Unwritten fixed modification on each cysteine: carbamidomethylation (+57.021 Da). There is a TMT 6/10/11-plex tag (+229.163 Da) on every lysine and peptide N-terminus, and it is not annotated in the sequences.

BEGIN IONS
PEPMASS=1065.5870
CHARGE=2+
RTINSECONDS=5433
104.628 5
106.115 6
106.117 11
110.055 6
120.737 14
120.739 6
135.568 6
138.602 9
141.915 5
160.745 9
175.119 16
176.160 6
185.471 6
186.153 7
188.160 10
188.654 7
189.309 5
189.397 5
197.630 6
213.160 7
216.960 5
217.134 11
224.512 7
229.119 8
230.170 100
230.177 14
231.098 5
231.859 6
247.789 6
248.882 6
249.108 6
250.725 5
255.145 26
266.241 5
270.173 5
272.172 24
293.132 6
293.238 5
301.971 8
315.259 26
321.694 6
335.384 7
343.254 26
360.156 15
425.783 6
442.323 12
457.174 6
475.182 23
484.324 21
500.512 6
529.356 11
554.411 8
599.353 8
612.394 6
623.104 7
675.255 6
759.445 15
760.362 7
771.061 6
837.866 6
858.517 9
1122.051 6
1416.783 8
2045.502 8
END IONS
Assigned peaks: 175.119 y1, 230.170 whole tag, 255.145 y2-NH3, 272.172 y2, 315.259 a1, 343.254 b1, 360.156 internal PFD, 442.323 b2, 475.182 internal PFDD, 484.324 y4, 529.356 b3, 599.353 y5, 612.394 b4-H2O, 759.445 b5, 858.517 b6, 1416.783 b11
Plausible peptides:
  IVSTEVLSNPFDDIVPR [0.99]
Mods: only the fixed ones; Mass error: +1.1 ppm; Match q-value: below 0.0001; Protein's organism: Drosophila melanogaster

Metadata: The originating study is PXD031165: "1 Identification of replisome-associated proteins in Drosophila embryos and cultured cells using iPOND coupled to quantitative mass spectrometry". Organism of origin: Drosophila melanogaster. Experimental condition: material: whole embryos; time: 3-5 h after egg laying (post-MZT); extract: iPOND streptavidin pull-down of EdU-labelled nascent chromatin; multiplexed conditions: EdU pulse and thymidine chase replicates. Digestion was done with trypsin. Fragmentation type: HCD.